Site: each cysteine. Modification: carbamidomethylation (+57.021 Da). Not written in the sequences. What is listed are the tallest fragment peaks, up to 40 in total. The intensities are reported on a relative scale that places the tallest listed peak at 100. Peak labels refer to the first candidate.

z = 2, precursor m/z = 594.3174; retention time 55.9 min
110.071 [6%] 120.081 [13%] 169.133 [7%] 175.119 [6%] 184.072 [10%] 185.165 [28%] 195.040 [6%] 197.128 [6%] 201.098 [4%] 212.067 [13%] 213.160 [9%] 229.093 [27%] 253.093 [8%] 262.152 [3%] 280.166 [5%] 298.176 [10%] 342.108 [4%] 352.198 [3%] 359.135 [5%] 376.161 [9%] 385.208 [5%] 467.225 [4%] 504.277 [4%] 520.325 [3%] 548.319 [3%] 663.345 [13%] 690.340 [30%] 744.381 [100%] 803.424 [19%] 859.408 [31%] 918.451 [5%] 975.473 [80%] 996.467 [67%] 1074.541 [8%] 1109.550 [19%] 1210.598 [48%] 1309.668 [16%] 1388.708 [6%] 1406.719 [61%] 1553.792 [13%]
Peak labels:
y1+ +R 175.119
y2+ +S 262.152
y4+ +LE 504.277
y6+ +GE 690.340
y7+ +I 803.424
y8+ +D 918.451
y9+ +G 975.473
y10+ +V 1074.541
b2+ +LV 213.160
b4+ +GD 385.208
a2+ 185.165
First choice: LVGDIGELESR
Match confidence: secure, 99%
Precursor error: +0.7 ppm; Bond coverage: 8 of 10; Measured neutral mass: 1186.620 Da
Likely interfering peptide: NNFPVTLHDPCNVVR (3+, m/z 594.63): b2+ 229.093, b3+ 376.161, y6+ 744.381, y7+ 859.408, y8+ 996.467, y9+ 1109.550, y10+ 1210.598, y11+ 1309.668, y12+ 1406.719, y13+ 1553.792

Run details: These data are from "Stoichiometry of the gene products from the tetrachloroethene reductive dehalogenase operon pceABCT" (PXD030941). Proteins were cut into peptides with trypsin. Data acquired on Orbitrap Exploris 480.